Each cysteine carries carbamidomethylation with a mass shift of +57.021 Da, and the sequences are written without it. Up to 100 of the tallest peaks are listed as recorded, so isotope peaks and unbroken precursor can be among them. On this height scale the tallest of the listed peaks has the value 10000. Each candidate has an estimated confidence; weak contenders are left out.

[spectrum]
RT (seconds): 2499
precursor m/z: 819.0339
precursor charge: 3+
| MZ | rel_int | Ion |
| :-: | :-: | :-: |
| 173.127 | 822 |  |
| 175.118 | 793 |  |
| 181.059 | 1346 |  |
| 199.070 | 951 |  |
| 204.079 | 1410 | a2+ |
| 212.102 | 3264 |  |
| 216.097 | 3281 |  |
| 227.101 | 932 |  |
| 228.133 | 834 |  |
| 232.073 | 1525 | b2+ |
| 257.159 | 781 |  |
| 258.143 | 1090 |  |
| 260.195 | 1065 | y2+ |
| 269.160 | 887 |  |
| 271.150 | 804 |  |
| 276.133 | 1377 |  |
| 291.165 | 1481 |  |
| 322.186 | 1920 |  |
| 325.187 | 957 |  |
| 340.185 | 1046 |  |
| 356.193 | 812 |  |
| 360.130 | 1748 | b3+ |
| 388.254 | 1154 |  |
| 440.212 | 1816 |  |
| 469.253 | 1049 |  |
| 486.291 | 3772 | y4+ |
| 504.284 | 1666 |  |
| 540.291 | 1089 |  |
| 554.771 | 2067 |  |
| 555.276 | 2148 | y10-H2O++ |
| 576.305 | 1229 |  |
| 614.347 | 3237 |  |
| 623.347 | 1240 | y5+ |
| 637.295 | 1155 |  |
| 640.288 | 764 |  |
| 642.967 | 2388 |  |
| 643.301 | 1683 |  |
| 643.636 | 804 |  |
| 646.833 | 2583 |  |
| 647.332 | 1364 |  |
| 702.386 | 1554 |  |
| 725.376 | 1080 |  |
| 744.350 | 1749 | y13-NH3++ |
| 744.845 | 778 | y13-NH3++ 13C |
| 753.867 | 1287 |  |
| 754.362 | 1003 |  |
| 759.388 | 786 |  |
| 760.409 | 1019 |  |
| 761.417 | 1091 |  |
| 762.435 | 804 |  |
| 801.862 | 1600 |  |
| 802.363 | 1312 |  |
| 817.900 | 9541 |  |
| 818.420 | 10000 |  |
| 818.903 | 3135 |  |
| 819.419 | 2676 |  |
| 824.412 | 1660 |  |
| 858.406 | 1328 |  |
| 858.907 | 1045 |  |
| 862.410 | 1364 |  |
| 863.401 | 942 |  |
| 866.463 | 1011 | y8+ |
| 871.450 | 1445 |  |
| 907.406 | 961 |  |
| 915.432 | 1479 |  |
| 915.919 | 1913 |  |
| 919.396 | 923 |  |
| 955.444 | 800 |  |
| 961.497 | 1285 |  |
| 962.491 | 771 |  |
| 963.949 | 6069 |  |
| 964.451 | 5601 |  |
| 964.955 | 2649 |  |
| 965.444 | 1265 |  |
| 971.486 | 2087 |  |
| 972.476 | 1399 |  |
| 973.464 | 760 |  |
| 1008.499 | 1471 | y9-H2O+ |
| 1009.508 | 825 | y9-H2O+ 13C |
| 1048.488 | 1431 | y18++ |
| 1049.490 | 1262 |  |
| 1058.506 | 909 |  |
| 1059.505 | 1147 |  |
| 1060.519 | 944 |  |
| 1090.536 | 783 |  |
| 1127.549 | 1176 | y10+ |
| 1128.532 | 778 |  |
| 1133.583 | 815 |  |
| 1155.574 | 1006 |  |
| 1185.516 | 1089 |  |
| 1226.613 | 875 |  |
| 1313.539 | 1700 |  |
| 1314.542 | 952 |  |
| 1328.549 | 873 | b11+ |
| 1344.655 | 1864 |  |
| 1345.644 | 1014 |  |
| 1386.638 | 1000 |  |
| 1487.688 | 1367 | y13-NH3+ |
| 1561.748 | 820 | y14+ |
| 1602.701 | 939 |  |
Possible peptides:
* CAQPWNHGETFTCTAAHPELK [0.85]
* another sequence or form [0.15]
Chemical formula: C106H155N31O33S2
Calculated mass: 2454.0845 Da
Precursor mass error: -1.9 ppm
Explained intensity: 15%
Bond coverage: 8 of 20
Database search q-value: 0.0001
Observed mass: 2454.080 Da

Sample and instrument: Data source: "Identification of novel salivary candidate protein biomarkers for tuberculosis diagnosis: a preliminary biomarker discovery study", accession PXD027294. The sample was prepared from Homo sapiens. Conditions of this sample: material: saliva. Enzyme: trypsin. MS2 spectra: HCD, acquired on Q Exactive.